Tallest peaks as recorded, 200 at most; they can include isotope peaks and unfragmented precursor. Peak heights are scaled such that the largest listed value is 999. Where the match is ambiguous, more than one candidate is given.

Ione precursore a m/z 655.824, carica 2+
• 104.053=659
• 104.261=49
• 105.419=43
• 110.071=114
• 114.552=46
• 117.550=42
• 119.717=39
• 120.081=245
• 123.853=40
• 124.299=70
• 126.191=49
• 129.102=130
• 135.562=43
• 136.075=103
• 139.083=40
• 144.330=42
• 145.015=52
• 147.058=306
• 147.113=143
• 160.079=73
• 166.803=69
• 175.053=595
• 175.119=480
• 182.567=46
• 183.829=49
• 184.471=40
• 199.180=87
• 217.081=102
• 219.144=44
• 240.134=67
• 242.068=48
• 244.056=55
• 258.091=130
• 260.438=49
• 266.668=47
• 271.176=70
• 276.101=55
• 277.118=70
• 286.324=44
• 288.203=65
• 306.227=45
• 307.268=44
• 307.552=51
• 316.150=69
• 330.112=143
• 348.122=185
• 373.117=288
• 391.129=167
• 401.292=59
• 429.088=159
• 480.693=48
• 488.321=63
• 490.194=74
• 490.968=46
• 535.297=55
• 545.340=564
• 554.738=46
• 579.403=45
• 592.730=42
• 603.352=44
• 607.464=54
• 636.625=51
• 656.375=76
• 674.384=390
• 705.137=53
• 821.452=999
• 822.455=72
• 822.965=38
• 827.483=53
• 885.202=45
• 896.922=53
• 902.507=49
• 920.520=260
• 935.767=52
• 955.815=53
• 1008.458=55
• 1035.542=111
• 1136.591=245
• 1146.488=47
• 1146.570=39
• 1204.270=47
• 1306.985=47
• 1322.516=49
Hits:
1. [+43.0058]-MTDVFEGSIIR, 0.99
Formula: C56H91N15O19S
Bond coverage: 10 of 10
Protein: Exosome RNA helicase MTR4 (MTREX, P42285)
Species: Homo sapiens
Marked peaks:
- imm(M), 104.053
- imm(F), 120.081
- a(1), 147.058
- b(1), 175.053
- y(1), 175.119
- internal TD, 217.081
- b(2)-H2O, 258.091
- y(2)-NH3, 271.176
- b(2), 276.101
- internal FE, 277.118
- y(2), 288.203
- internal TDV, 316.150
- b(3)-H2O, 373.117
- b(3), 391.129
- y(3), 401.292
- y(4), 488.321
- b(4), 490.194
- y(5), 545.340
- y(6), 674.384
- y(7), 821.452
- y(7)+i, 822.455
- y(8)-H2O, 902.507
- y(8), 920.520
- y(9), 1035.542
- y(10), 1136.591

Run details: Organism(s): Homo sapiens. Recorded for this sample: clinical group: histologically normal; time: adult; material: CD4+ T cells; extract: basic reversed-phase peptide fractionation; method: basic reversed-phase fractionation, LTQ Orbitrap Velos; fraction: 23. Protease used: trypsin. These are HCD spectra.